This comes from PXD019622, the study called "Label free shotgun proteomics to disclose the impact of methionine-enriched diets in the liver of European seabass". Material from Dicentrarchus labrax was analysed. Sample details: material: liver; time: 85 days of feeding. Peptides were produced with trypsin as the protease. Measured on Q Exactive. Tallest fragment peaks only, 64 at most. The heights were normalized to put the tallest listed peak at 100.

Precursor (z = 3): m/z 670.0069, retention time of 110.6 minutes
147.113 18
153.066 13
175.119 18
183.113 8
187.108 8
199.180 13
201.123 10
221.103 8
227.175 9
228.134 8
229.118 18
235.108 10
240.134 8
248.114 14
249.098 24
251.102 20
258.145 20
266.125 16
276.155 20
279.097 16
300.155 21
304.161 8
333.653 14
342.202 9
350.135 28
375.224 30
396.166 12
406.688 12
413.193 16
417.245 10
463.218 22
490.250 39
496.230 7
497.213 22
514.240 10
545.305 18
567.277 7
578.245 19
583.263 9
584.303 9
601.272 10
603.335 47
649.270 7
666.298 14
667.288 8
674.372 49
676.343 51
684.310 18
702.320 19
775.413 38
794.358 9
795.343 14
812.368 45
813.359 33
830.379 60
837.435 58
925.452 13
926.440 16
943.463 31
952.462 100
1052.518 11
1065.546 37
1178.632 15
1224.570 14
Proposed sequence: QHFTSTQLLDYALDVEK
Reliability: 99%
Runners-up: none in contention
Modified residues: none
Elemental formula: C90H138N22O30
Theoretical neutral mass: 2006.9949 Da
Error: +2.0 ppm
Backbone bonds with an ion: 15 of 16
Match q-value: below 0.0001
Neutral mass: 2006.999 Da
Annotation: y8+ at 952.462, b7+ at 830.379, y7+ at 837.435, y6+ at 674.372, y5+ at 603.335, b7-H2O+ at 812.368, y4+ at 490.250, y9+ at 1065.546, b7-NH3+ at 813.359, b8+ at 943.463, y3+ at 375.224, internal DYA at 350.135, b2-NH3+ at 249.098, internal LDYA at 463.218, b4-NH3+ at 497.213, internal ALD at 300.155, y2-H2O+ at 258.145, internal DY-CO at 251.102, y2+ at 276.155, b6+ at 702.320, b6-H2O+ at 684.310, y1+ at 147.113, internal LD at 229.118, b3+ at 413.193, b2+ at 266.125, b8-NH3+ at 926.440, internal DY at 279.097, y10+ at 1178.632, b2-H2O+ at 248.114, b8-H2O+ at 925.452, internal LL-CO at 199.180, b3-NH3+ at 396.166, b7-H2O++ at 406.688, internal YA at 235.108, b4+ at 514.240, b5+ at 601.272, internal LD-CO at 201.123, b5-H2O+ at 583.263, internal LLD at 342.202, internal LL at 227.175, b4-H2O+ at 496.230